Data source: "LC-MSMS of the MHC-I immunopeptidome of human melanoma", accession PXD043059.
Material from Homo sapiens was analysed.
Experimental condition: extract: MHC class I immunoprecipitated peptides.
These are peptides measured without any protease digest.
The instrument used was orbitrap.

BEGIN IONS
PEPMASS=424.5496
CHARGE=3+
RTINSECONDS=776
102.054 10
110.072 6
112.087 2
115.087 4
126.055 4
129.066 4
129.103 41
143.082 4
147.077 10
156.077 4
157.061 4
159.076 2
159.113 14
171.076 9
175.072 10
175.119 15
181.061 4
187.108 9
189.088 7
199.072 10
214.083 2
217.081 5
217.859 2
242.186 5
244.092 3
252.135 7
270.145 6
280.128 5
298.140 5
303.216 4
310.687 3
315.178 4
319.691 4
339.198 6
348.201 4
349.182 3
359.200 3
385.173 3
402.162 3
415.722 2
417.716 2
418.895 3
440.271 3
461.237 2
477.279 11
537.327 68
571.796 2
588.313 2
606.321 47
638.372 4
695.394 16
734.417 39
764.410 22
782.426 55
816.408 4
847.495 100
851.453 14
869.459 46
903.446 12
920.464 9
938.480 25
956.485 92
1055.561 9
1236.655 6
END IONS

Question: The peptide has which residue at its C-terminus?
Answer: R, arginine.

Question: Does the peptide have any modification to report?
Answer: None to report.

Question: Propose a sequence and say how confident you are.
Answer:
1. ESVSSSGTPHKR [0.99]

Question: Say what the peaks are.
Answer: a1 at 102.05, Imm-H at 110.07, Imm-R-NH3 at 112.09, internal SS-CO at 147.08, internal SS-H2O at 157.06, internal GT at 159.08, internal SV-CO at 159.11, internal SS at 175.07, y1 at 175.12, internal SV at 187.11, a2 at 189.09, b2-H2O at 199.07, b2 at 217.08, b3-H2O at 298.14, y2 at 303.22, y5-H2O++ at 310.69, y5++ at 319.69, y6-H2O++ at 339.20, y6++ at 348.20, b4-H2O at 385.17, y3 at 440.27, y4 at 537.33, y11++ at 571.80, y5 at 638.37, y6 at 695.39, y7-H2O at 764.41, y7 at 782.43, y8-H2O at 851.45, y8 at 869.46, y9-H2O at 938.48, y9 at 956.49, y10 at 1055.56

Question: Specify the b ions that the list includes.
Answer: b2.